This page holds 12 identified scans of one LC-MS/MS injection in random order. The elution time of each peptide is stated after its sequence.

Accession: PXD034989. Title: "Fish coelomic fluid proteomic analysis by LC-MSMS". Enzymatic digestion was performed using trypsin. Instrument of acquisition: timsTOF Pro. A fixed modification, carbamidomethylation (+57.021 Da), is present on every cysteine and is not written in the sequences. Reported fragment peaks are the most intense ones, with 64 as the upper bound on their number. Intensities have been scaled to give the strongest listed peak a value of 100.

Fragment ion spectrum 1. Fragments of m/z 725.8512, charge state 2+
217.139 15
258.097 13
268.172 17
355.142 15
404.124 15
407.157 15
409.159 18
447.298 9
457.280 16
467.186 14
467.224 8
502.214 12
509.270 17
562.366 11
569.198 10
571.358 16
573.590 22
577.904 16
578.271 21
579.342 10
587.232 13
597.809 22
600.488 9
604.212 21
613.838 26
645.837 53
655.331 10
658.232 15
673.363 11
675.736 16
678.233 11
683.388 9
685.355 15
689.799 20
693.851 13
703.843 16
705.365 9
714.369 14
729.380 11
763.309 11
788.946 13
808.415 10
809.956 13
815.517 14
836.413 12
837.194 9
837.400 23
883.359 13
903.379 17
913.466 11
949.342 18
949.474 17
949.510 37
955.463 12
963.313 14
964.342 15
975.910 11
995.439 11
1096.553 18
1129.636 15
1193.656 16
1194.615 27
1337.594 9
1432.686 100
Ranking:
1. CPPFLVTM[Oxidation]WQR (confidence 0.98)
Interpreted peaks:
645.837	y10^2+
949.510	y7
613.838	y10-CH4SO^2+
1096.553	y8
355.142	b3
714.369	b6
693.851	parent-CH4SO^2+
502.214	b4
836.413	y6
RT (min): 68.7

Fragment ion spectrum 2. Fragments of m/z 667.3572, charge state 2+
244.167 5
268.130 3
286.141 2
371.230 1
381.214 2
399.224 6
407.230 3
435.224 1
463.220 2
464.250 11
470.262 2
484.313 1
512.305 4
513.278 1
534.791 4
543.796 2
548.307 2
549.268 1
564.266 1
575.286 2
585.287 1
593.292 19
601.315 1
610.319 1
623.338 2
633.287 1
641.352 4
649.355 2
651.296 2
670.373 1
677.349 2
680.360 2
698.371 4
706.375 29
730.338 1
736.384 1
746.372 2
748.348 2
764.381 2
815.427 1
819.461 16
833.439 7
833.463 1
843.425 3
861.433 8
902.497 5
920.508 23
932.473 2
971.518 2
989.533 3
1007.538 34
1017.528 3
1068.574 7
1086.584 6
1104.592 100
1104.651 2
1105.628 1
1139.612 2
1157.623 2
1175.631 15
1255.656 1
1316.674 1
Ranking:
1. SAAPSTLIEGYPK (confidence 0.99)
Interpreted peaks:
1104.592	y10
1007.538	y9
706.375	y6
920.508	y8
593.292	y5
819.461	y7
1175.631	y11
464.250	y4
1086.584	y10-H2O
399.224	internal PSTL
244.167	y2
902.497	y8-H2O
641.352	internal PSTLIE
512.305	internal PSTLI
989.533	y9-H2O
268.130	internal PST-H2O
407.230	y3
543.796	y10-H2O^2+
1157.623	y11-H2O
575.286	y5-H2O
286.141	internal PST
463.220	internal IEGY
610.319	b7-H2O
RT (min): 48.1

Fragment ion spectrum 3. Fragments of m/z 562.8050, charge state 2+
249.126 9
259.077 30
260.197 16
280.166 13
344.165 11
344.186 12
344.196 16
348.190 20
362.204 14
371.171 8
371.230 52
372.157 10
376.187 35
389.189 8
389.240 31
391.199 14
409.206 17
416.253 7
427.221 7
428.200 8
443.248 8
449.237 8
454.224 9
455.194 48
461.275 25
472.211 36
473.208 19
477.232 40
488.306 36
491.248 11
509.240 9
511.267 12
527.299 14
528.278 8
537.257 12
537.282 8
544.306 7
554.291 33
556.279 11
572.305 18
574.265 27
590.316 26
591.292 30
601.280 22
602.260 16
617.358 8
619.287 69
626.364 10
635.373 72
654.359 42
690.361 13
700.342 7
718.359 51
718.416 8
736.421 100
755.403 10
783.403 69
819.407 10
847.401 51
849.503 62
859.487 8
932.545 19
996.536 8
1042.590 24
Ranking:
1. QM[Oxidation]LTFVEIK (confidence 0.99)
Interpreted peaks:
736.421	y6
635.373	y5
619.287	b5-H2O
849.503	y7
371.230	y3-H2O
847.401	b7-H2O
718.359	b6-H2O
477.232	internal TFVE
488.306	y4
376.187	internal FVE
554.291	parent-NH3^2+
389.240	y3
259.077	b2-NH3
461.275	internal LTFV
348.190	internal TFV
473.208	b4-NH3
932.545	y8-CH4SO
344.196	internal LTF-H2O
260.197	y2
362.204	internal LTF
372.157	b3-NH3
509.240	internal M[Oxidation]LTF
617.358	y5-H2O
389.189	b3
996.536	y8
371.171	b3-H2O
718.416	y6-H2O
416.253	y7-H2O^2+
RT (min): 55.4

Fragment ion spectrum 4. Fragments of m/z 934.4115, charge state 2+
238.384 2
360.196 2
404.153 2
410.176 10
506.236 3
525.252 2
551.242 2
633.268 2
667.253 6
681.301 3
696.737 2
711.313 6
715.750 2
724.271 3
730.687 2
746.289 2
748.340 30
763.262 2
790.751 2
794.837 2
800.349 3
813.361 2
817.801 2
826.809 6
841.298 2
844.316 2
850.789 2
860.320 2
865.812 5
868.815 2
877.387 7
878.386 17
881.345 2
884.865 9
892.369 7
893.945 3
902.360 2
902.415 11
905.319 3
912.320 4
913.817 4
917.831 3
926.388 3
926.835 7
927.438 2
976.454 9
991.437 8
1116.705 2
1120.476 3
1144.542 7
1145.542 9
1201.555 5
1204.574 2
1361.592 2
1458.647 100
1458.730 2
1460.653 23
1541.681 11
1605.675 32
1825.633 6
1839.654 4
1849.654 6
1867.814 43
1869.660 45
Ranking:
1. VYM[Oxidation]PCGPAVEPTCNTR (confidence 0.99)
Interpreted peaks:
1458.647	y13
1867.814	parent
1605.675	y14
748.340	y6
1541.681	y14-CH4SO
902.415	parent-CH4SO^2+
410.176	b3
1145.542	y10 isotope
884.865	y15^2+
976.454	y8
991.437	b9
877.387	y7
1144.542	y10
892.369	b8
667.253	b5
1201.555	y11
681.301	y12^2+
1120.476	b10
724.271	b6
927.438	b9-CH4SO
1361.592	y12
633.268	y5-H2O
794.837	y14-NH3^2+
RT (min): 35.7

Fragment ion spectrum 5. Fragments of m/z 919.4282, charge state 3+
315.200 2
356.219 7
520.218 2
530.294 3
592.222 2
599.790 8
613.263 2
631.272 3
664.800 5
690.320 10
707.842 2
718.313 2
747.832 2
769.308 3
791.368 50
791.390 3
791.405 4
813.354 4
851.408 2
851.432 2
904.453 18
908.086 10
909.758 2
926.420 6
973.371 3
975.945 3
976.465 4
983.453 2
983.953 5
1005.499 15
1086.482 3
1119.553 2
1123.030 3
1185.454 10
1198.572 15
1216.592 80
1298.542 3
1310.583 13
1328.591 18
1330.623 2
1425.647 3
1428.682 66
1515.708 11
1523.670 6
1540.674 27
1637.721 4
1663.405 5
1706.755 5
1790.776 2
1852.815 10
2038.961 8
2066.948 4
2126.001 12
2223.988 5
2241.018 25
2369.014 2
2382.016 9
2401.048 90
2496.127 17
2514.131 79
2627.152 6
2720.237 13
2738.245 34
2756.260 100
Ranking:
1. EIICDSSLHWSPDPNTITCSQAPK (confidence 0.99)
Interpreted peaks:
2756.260	parent
2401.048	y21
1216.592	y11
2514.131	y22
1428.682	y13
791.368	y7
1540.674	b13
2241.018	y20
904.453	y8
1328.591	b11
1198.572	y11-H2O
1005.499	y9
1310.583	b11-H2O
2126.001	y19
1515.708	y14
1852.815	b16
690.320	y6
599.790	y11-H2O^2+
2038.961	y18
356.219	b3
2223.988	y20-NH3
664.800	b11^2+
983.953	b17^2+ isotope
1637.721	b14
976.465	y17^2+
2066.948	b18
1425.647	b12
631.272	b5
530.294	y5
1119.553	y10
613.263	b5-H2O
851.408	y15^2+
983.453	b17^2+
718.313	b6
315.200	y3
RT (min): 67.4

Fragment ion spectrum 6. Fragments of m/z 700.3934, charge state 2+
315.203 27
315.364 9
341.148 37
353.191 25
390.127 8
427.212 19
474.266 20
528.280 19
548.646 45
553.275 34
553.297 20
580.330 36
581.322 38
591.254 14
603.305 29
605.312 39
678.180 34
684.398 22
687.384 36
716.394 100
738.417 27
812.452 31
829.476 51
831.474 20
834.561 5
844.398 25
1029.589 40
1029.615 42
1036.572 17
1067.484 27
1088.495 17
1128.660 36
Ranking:
1. GDVVSILLEQQAK (confidence 0.99)
Interpreted peaks:
716.394	y6
829.476	y7
1029.589	y9
1128.660	y10
812.452	y7-NH3
603.305	y5
684.398	b7
474.266	y4
553.297	b6-H2O
1036.572	b10-H2O
RT (min): 108.9

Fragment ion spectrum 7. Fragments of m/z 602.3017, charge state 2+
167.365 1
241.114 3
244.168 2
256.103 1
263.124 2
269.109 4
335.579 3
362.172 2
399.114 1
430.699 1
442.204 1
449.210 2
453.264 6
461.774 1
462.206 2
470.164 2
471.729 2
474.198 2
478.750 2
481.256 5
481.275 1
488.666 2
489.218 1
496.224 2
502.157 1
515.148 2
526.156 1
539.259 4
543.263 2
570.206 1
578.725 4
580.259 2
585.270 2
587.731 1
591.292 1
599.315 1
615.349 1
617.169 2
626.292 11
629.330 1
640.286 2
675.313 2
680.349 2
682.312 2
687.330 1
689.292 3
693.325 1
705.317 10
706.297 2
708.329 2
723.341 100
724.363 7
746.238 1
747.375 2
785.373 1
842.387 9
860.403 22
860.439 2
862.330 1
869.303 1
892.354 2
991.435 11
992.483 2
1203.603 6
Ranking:
1. VIMHPSYNSR (confidence 0.99)
Interpreted peaks:
723.341	y6
860.403	y7
991.435	y8
626.292	y5
842.387	y7-H2O
453.264	a4
481.256	b4
269.109	internal MH
539.259	y4
241.114	internal MH-CO
471.729	b8^2+
496.224	y8^2+
362.172	y6^2+
430.699	y7^2+
RT (min): 14.4

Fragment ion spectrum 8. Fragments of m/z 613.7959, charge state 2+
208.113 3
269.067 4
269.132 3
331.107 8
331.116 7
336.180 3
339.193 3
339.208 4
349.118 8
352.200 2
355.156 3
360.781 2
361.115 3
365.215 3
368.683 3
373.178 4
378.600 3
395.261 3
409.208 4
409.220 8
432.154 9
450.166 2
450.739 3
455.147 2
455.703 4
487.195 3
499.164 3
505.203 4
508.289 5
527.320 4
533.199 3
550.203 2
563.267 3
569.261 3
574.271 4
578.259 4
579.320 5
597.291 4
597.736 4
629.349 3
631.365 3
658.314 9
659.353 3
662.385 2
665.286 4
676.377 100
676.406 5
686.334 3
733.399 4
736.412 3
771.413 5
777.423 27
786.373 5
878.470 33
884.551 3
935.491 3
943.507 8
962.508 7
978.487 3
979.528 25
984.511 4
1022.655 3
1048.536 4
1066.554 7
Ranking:
1. CSTTTPAVYAR (confidence 0.99)
Interpreted peaks:
676.377	y6
878.470	y8
777.423	y7
979.528	y9
432.154	b4-H2O
409.220	y3
349.118	b3
331.107	b3-H2O
1066.554	y10
508.289	y4
579.320	y5
1048.536	y10-H2O
533.199	b5-H2O
659.353	y6-NH3
450.166	b4
RT (min): 20.9

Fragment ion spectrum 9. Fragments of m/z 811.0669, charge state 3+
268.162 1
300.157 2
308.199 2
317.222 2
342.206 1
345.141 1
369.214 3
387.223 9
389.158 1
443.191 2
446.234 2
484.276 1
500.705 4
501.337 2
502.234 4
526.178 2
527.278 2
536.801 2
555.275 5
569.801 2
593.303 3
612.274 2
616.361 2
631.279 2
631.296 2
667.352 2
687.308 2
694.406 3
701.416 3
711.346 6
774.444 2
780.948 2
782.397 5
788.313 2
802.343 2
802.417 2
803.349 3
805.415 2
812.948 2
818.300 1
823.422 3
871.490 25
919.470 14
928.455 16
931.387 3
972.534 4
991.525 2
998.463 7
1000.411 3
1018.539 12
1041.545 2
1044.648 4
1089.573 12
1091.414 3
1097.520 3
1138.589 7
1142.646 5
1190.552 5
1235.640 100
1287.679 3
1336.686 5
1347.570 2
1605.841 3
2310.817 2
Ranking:
1. MIQEQGDECVVGITPSADAIIGK (confidence 0.99)
Interpreted peaks:
871.490	y9
1142.646	y12
972.534	y10
502.234	b4
1091.414	b9
931.387	b8
802.343	b7
612.274	b5-H2O
687.308	b6
501.337	y5
774.444	y8
317.222	y3
616.361	y6
RT (min): 73.7

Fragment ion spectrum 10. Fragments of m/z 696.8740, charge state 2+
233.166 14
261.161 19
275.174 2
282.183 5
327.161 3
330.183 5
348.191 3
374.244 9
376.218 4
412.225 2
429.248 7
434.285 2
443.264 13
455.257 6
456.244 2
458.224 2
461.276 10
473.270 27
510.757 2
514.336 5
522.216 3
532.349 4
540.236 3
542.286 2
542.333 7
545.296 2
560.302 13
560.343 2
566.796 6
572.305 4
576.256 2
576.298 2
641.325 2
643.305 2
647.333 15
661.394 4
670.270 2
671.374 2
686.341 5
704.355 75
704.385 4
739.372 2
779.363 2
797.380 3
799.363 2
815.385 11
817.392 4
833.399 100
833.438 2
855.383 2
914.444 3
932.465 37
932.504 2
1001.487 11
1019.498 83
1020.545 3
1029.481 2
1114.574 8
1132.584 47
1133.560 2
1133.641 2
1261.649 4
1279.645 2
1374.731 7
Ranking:
1. LFLSVEGSSPTQK (confidence 0.99)
Interpreted peaks:
833.399	y8
1019.498	y10
704.355	y7
1132.584	y11
932.465	y9
473.270	y4
261.161	b2
647.333	y6
233.166	a2
560.302	y5
443.264	b4-H2O
815.385	y8-H2O
1001.487	y10-H2O
461.276	b4
374.244	b3
1114.574	y11-H2O
542.333	b5-H2O
455.257	y4-H2O
566.796	y11^2+
330.183	internal FLS-H2O
686.341	y7-H2O
532.349	a5
376.218	y3
1261.649	y12-H2O
348.191	internal FLS
560.343	b5
542.286	y5-H2O
456.244	y4-NH3
1279.645	y12
671.374	b6-H2O
833.438	b8
275.174	y2
458.224	y9-NH3^2+
RT (min): 50.7

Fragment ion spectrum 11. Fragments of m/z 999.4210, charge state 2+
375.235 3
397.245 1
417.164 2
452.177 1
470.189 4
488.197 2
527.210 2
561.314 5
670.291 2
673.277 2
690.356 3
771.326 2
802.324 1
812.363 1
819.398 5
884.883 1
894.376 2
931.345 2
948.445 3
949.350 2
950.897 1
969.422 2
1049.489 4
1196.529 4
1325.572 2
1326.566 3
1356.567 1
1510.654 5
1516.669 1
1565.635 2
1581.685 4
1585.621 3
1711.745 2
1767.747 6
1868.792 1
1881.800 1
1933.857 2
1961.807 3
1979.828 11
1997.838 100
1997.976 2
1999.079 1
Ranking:
1. ETGEAGQEM[Oxidation]TEEEWSLR (confidence 0.99)
Interpreted peaks:
1997.838	parent
1767.747	y15
561.314	y4
819.398	y6
1510.654	y12
1581.685	y13
1196.529	y9
470.189	b5-H2O
1049.489	y8
375.235	y3
948.445	y7
690.356	y5
673.277	b7
488.197	b5
417.164	b4
931.345	b9-H2O
1325.572	y10
527.210	b6-H2O
949.350	b9
802.324	b8
1868.792	y16
RT (min): 45.7

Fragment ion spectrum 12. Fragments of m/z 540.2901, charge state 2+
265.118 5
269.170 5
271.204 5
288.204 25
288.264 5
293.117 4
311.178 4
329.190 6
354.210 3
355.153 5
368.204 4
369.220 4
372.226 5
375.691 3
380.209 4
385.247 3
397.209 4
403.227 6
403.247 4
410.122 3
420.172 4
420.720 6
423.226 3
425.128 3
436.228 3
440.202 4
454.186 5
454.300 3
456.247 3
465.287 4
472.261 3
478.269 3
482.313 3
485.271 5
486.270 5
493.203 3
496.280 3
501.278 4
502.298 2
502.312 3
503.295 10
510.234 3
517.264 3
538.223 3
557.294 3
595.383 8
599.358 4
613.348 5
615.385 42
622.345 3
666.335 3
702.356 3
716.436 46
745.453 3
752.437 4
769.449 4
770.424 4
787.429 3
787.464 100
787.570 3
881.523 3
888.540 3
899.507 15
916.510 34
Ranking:
1. YEATLVDLR (confidence 0.99)
Interpreted peaks:
787.464	y7
716.436	y6
615.385	y5
916.510	y8
288.204	y2
403.227	y3
265.118	a2
485.271	y4-NH3
293.117	b2
769.449	y7-H2O
385.247	internal ATLV
502.298	y4
RT (min): 50.3